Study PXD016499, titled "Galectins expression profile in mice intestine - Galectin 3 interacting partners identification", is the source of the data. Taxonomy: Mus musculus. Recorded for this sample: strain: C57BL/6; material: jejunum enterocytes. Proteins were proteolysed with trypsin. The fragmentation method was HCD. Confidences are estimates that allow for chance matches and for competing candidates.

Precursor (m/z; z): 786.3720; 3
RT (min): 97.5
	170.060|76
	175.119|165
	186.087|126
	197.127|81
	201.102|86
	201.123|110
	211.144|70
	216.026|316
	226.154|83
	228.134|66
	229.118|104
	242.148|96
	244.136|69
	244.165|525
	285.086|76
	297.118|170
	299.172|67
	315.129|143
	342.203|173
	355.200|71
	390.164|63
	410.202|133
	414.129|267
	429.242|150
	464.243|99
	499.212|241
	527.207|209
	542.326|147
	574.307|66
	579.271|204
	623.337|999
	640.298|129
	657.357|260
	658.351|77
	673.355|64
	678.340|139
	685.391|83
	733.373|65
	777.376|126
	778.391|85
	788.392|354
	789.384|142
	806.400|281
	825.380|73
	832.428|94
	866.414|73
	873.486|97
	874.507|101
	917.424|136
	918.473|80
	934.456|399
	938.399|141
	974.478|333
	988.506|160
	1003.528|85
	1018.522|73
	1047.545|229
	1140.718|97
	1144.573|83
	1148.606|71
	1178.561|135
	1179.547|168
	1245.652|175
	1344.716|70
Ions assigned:
- 244.165: y2
- 429.242: y4
- 542.326: y5
- 657.357: y6
- 788.392: y7
- 974.478: y8
- 1178.561: y10
- 315.129: b3
- 938.399: b8
- 1179.547: b10
- 226.154: y2-18
- 355.200: y3-17
- 297.118: b3-18
- 410.202: b4-18
- 299.172: int GQL
Candidate sequences:
1) EGQLYAM(+15.99)ELQGFWMDIGQPK - highly likely, 90%
Mods: oxidation on M7; Molecular formula: C106H157N25O32S2; Precursor mass error: +3.1 ppm; Explained intensity: 29%; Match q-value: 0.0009; Source protein: Mannose-1-phosphate guanylyltransferase catalytic subunit beta (Gmppb, Q8BTZ7); Protein positions: 204-223; Species: Mus musculus; Observed mass: 2356.094 Da